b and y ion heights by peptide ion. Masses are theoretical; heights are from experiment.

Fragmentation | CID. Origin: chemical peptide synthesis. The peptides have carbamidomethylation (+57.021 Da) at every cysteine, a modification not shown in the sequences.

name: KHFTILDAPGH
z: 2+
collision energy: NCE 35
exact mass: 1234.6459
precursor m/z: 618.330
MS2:
213.0982;2[y2] 266.1612;4[b2] 305.1532;1[y6++] 310.1510;12[y3] 314.1843;1[b5++]
381.1881;17[y4] 412.2191;1[y8++] 413.2296;4[b3] 428.2398;1[b7++] 496.2150;7[y5]
514.2772;2[b4] 540.7955;1[b10++] 554.2827;100[y10++] 609.2991;49[y6] 627.3613;4[b5]
722.3832;5[y7] 740.4454;6[b6] 823.4308;11[y8] 855.4723;18[b7] 926.5094;13[b8]
970.4993;16[y9] 1023.5622;1[b9] 1080.5836;10[b10] 1107.5582;5[y10]
$$$$

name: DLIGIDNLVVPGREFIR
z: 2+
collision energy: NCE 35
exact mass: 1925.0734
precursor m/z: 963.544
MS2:
288.2030;1[y2] 342.2024;1[b3] 399.2238;2[b4] 435.2714;4[y3] 487.2825;1[y8++]
512.3079;1[b5] 536.8167;1[y9++] 564.3140;2[y4] 593.3588;2[y10++] 627.3348;1[b6]
650.3802;94[y11++] 707.8937;2[y12++] 720.4152;1[y5] 741.3777;1[b7] 746.4119;1[b14++]
764.4357;1[y13++] 777.4366;1[y6] 792.9465;7[y14++] 819.9461;3[b15++] 849.4885;7[y15++]
854.4618;4[b8] 874.4894;16[y7] 876.4882;1[b16++] 906.0305;100[y16++] 973.5578;4[y8]
1052.5986;1[b10] 1072.6262;3[y9] 1149.6514;1[b11] 1185.7102;1[y10] 1206.6729;1[b12]
1299.7532;1[y11] 1362.7739;1[b13] 1491.8165;3[b14] 1527.8641;1[y13] 1584.8856;1[y14]
1638.8850;1[b15] 1697.9697;1[y15] 1751.9690;6[b16]
$$$$

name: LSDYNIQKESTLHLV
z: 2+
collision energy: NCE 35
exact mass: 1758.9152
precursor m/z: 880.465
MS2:
316.1503;2[b3] 368.2292;12[y3] 399.7214;1[y7++] 479.2137;1[b4] 481.3133;3[y4]
546.2720;1[b9++] 582.3610;4[y5] 584.3402;1[y10++] 593.2566;8[b5] 640.3119;1[b11++]
641.3617;3[y11++] 669.3930;10[y6] 706.3406;10[b6] 722.8934;26[y12++] 765.3834;78[b13++]
780.4069;11[y13++] 798.4356;11[y7] 821.9254;100[b14++] 823.9229;13[y14++] 834.3992;8[b7]
926.5306;17[y8] 962.4942;2[b8] 1054.5891;16[y9] 1091.5367;8[b9] 1167.6732;8[y10]
1178.5688;5[b10] 1279.6165;5[b11] 1281.7162;7[y11] 1392.7006;24[b12] 1444.7794;1[y12]
1529.7594;2[b13] 1559.8064;1[y13]
$$$$

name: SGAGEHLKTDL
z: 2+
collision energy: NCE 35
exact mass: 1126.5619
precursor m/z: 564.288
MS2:
216.0979;3[b3] 247.1288;5[y2] 270.1141;1[b6++] 273.1194;1[b4] 295.1814;1[y5++]
348.1765;6[y3] 363.7109;2[y6++] 402.1619;4[b5] 428.2322;1[y7++] 441.2274;11[b9++]
456.7429;15[y8++] 476.2715;22[y4] 492.2614;21[y9++] 498.7409;100[b10++] 520.7722;13[y10++]
539.2208;13[b6] 589.3555;13[y5] 652.3049;29[b7] 726.4145;22[y6] 780.3999;32[b8]
855.4570;3[y7] 881.4476;7[b9] 912.4785;8[y8] 983.5156;1[y9] 996.4745;3[b10]
1040.5371;1[y10]
$$$$

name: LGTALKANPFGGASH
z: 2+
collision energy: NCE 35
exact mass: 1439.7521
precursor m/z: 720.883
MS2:
243.1088;11[y2] 272.1605;2[b3] 314.1459;4[y3] 328.2105;5[b7++] 343.1976;13[b4]
371.1674;8[y4] 385.2320;2[b8++] 428.1888;36[y5] 429.1987;9[y9++] 433.7584;1[b9++]
456.2816;17[b5] 493.2462;10[y10++] 507.2926;2[b10++] 549.7881;10[y11++] 564.3140;2[b12++]
575.2573;13[y6] 584.3766;12[b6] 585.3067;18[y12++] 635.8306;16[y13++] 643.3486;11[b14++]
655.4138;35[b7] 664.3413;15[y14++] 672.3100;100[y7] 769.4567;59[b8] 786.3529;51[y8]
857.3900;95[y9] 866.5094;5[b9] 985.4850;75[y10] 1013.5778;18[b10] 1070.5994;8[b11]
1098.5691;22[y11] 1127.6207;6[b12] 1169.6062;4[y12] 1198.6578;24[b13] 1270.6538;2[y13]
1285.6899;43[b14] 1327.6753;1[y14]
$$$$

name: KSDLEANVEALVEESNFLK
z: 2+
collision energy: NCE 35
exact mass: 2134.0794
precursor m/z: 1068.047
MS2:
331.1612;3[b3] 407.2653;3[y3] 444.2453;2[b4] 521.3082;4[y4] 529.2617;1[b10++]
573.2878;11[b5] 575.3112;1[y10++] 585.8037;1[b11++] 608.3402;16[y5] 635.3379;2[b12++]
644.3250;13[b6] 689.3666;1[y12++] 699.8592;1[b13++] 737.3828;23[y6] 758.3679;8[b7]
764.3805;2[b14++] 807.8965;3[b15++] 846.4280;1[y15++] 857.4363;29[b8] 864.9180;2[b16++]
866.4254;56[y7] 902.9700;2[y16++] 938.4521;23[b17++] 960.4835;2[y17++] 965.4938;54[y8]
986.4789;31[b9] 994.9942;7[b18++] 1003.9995;30[y18++] 1057.5160;13[b10] 1078.5779;27[y9]
1149.6150;58[y10] 1170.6001;39[b11] 1269.6685;52[b12] 1278.6576;100[y11] 1377.7261;36[y12]
1398.7111;22[b13] 1491.7689;41[y13] 1527.7537;19[b14] 1562.8060;53[y14] 1614.7858;6[b15]
1691.8486;19[y15] 1728.8286;5[b16] 1804.9327;17[y16] 1875.8971;8[b17] 1919.9597;5[y17]
1988.9811;8[b18]
$$$$

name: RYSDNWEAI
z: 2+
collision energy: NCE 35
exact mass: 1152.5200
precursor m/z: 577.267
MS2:
203.1390;10[y2] 318.6404;2[b5++] 320.1717;3[b2] 332.1816;7[y3] 407.2037;1[b3]
476.2014;13[b7++] 511.7200;100[b8++] 518.2609;3[y4] 636.2736;2[b5] 747.3308;1[y6]
822.3529;7[b6] 834.3629;1[y7] 951.3955;26[b7] 997.4261;1[y8] 1022.4326;18[b8]
$$$$

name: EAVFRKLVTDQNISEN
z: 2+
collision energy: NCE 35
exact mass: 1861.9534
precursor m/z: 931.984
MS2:
262.1034;1[y2] 300.1554;1[b3] 349.1354;1[y3] 447.2238;1[b4] 462.2195;3[y4]
472.2898;1[b8++] 576.2624;3[y5] 580.3271;3[b10++] 603.3250;8[b5] 630.8251;1[y11++]
644.3564;4[b11++] 701.3779;12[b12++] 704.3210;22[y6] 708.8757;2[y12++] 731.4199;21[b6]
757.9199;20[b13++] 782.4099;9[y13++] 801.4359;14[b14++] 819.3479;5[y7] 831.9441;5[y14++]
844.5040;35[b7] 865.9572;61[b15++] 867.4626;15[y15++] 920.3956;4[y8] 943.5724;51[b8]
1019.4640;8[y9] 1044.6200;12[b9] 1132.5481;3[y10] 1159.6470;100[b10] 1260.6431;6[y11]
1287.7056;14[b11] 1401.7485;6[b12] 1416.7441;2[y12] 1514.8325;5[b13] 1563.8125;1[y13]
1601.8646;1[b14]
$$$$